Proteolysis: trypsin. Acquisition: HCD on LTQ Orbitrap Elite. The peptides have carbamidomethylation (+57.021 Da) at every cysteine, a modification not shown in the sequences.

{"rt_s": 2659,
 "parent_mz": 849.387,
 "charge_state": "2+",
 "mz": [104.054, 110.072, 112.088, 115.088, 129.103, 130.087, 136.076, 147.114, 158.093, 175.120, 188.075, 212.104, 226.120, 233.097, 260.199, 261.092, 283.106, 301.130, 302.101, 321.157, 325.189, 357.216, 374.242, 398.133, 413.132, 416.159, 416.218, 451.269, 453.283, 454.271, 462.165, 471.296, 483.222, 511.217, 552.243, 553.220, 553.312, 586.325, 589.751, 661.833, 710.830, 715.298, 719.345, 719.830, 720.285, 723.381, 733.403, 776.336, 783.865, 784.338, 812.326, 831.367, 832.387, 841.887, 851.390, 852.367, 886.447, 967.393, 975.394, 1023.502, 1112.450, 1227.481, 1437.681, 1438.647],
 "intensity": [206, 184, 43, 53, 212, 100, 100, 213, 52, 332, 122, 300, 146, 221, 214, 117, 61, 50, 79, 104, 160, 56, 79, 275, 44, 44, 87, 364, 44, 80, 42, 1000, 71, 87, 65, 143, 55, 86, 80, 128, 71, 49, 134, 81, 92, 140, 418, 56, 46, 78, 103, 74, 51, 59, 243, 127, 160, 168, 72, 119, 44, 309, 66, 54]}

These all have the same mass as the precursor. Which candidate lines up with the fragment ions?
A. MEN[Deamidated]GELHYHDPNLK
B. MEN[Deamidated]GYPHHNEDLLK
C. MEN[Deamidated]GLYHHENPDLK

A, i.e. MEN[Deamidated]GELHYHDPNLK.

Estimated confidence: 98%
What each peak is:
147.114  y1+
260.199  y2+
374.242  y3+
471.296  y4+
586.325  y5+
723.381  y6+
886.447  y7+
1023.502  y8+
661.833  y11++
1437.681  y12+
719.345  y12++
783.865  y13++
261.092  b2+
812.326  b7+
975.394  b8+
1112.450  b9+
1227.481  b10+
776.336  b13++
129.103  y1-H2O+
130.087  y1-NH3+
357.216  y3-NH3+
453.283  y4-H2O+
454.271  y4-NH3+
710.830  y12-NH3++
233.097  a2+
784.338  a7+
212.104  internal PN
301.130  internal HY
302.101  internal EN[Deamidated]G
325.189  internal PNL
416.159  internal YHD
553.220  internal HYHD
104.054  imm. M
110.072  imm. H
136.076  imm. Y